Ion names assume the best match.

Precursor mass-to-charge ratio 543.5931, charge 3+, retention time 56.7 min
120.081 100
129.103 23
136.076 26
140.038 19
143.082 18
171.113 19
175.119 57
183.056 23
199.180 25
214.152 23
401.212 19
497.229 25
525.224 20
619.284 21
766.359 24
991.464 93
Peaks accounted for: 175.119 is y1+ +R; 401.212 is y3+ +PE; 619.284 is y5+ +SM; 766.359 is y6+ +F; 991.464 is y8+ +PQ; 171.113 is b2+ +IG; 497.229 is b9-NH3++; 120.081 is imm F
Call: IGSGHWPQFSMPER
Match confidence: 0.90
Alternatives: none in contention
Modified residues: none
Formula: C73H105N21O20S
Calculated mass: 1627.7565 Da
Error: +0.6 ppm
Intensity explained: 67%
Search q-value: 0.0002
Stretches of unproven order: I1-G2, S3-W6, P7-Q8, S10-M11, P12-E13

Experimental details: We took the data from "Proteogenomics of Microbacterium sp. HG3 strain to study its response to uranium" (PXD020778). Species: Microbacterium sp. Sample details: strain: HG3. Enzymatic digestion was performed using trypsin. The measurements were made on Q Exactive HF.